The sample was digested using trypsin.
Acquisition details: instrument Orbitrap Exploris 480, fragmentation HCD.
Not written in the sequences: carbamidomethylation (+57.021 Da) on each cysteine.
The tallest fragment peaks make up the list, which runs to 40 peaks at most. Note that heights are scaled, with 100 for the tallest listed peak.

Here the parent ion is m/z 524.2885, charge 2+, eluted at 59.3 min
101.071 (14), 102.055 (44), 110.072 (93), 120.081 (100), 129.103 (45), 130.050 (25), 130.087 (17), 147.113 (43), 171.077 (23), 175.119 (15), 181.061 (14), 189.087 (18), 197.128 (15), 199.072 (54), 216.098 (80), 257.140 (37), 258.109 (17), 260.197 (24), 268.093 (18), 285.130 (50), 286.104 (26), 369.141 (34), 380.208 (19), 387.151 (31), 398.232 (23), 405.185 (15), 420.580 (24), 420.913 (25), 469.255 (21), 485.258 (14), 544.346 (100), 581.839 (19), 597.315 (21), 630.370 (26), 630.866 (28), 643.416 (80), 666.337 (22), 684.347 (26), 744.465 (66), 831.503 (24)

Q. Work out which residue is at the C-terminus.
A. K (lysine).

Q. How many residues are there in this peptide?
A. 10 amino acid residues.

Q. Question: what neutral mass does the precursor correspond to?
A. 1046.562 Da; that is (m/z − 1.00728) times 2.

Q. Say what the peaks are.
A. 147.113 [y1 +K], 260.197 [y2 +I], 544.346 [y5 +GQV], 643.416 [y6 +V], 744.465 [y7 +T], 831.503 [y8 +S], 130.050 [b1 +(ac)-S], 129.103 [y1-H2O], 130.087 [y1-NH3], 199.072 [b2-H2O], 286.104 [b3-H2O], 387.151 [b4-H2O], 102.055 [a1], 189.087 [a2], 101.071 [imm(Q)]

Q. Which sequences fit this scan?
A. (ac)-SSSTVGQVIK (near certain)